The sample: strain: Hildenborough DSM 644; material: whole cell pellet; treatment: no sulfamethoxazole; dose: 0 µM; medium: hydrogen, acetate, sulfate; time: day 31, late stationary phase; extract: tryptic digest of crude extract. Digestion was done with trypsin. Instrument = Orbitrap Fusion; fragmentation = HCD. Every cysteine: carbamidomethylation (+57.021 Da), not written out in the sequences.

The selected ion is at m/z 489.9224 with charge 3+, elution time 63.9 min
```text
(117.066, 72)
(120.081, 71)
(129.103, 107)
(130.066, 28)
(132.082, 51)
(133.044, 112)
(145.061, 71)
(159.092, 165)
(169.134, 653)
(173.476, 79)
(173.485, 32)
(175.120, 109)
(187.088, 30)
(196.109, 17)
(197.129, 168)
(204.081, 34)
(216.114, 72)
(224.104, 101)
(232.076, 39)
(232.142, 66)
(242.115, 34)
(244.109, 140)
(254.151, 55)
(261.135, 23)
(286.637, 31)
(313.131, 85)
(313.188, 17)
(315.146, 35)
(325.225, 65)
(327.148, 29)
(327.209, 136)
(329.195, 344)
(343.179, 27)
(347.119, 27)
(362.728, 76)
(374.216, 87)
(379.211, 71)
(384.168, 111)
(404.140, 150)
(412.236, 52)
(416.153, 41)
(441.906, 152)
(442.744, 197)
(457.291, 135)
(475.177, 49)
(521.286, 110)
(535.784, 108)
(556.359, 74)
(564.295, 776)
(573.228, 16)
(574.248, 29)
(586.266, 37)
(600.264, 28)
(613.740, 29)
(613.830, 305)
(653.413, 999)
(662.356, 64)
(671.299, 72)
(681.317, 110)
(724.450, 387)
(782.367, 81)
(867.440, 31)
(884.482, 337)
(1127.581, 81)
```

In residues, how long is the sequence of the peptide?
Residues: 14.

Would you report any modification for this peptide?
Negative.

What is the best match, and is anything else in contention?
GSPVGWCAPVKPGR
Confidence in the match: 0.99

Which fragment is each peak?
117.066 [a2], 133.044 [imm C(cam)], 145.061 [b2], 159.092 [imm W], 169.134 [internal PV-CO], 175.120 [y1], 197.129 [internal PV], 204.081 [internal CA-CO], 216.114 [internal GW-CO], 224.104 [b3-H2O], 232.076 [internal CA], 232.142 [y2], 242.115 [b3], 244.109 [internal GW], 254.151 [internal PVG], 325.225 [internal PVK], 327.209 [y6^2], 329.195 [y3], 343.179 [internal VGW], 347.119 [internal WC], 362.728 [y7^2], 404.140 [internal GWC], 441.906 [y12^3], 442.744 [y8^2], 457.291 [y4], 475.177 [internal GWCA], 535.784 [y9^2], 556.359 [y5], 564.295 [y10^2], 600.264 [internal PVGWC], 613.830 [y11^2], 653.413 [y6], 662.356 [y12^2], 671.299 [internal PVGWCA], 724.450 [y7], 884.482 [y8], 1127.581 [y10]
Probable co-eluting peptide: VGDWQVTCFAQR, charge 3, m/z 489.57; its peaks: 374.216 [y3], 521.286 [y4], 586.266 [b5], 681.317 [y5], 782.367 [y6]